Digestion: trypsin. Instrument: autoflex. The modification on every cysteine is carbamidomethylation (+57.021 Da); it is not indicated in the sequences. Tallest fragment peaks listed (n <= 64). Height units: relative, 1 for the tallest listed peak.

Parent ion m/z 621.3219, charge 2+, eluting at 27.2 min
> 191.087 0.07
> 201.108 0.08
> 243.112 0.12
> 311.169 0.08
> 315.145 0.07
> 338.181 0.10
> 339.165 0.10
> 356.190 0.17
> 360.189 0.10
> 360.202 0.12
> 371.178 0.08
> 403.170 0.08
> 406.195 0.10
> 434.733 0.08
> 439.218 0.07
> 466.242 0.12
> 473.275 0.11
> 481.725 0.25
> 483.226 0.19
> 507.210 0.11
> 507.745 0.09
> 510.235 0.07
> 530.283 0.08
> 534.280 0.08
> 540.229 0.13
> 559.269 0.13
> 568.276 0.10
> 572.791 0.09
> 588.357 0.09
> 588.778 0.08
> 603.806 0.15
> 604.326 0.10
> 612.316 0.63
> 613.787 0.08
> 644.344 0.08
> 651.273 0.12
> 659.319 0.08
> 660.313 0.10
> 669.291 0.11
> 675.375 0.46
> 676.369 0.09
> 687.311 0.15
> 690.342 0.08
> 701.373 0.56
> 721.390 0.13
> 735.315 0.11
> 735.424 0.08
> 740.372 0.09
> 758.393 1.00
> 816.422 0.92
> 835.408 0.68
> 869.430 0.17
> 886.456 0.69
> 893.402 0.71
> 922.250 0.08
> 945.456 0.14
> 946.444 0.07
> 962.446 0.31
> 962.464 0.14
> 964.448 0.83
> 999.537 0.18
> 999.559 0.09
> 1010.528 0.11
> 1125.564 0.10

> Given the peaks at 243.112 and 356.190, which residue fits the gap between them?
With a residue mass of 113.084, leucine or isoleucine (L/I) matches the gap of 113.078.

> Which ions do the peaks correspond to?
243.112 b2
338.181 b3-H2O
339.165 b3-NH3
356.190 b3
360.202 y3
466.242 b4-H2O
473.275 y4
604.326 y5
612.316 precursor-H2O++
701.373 y6
758.393 y7
869.430 y8-NH3
886.456 y8
999.537 y9
1010.528 b9

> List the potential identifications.
1) QNLQGPMLQGR (0.99)

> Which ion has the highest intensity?
m/z 758.393 is labelled y7, which refers to the last 7 residues (GPMLQGR), charge 1+.

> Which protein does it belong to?
Integrin alpha-L (ITGAL, P20701), residues 134 to 144.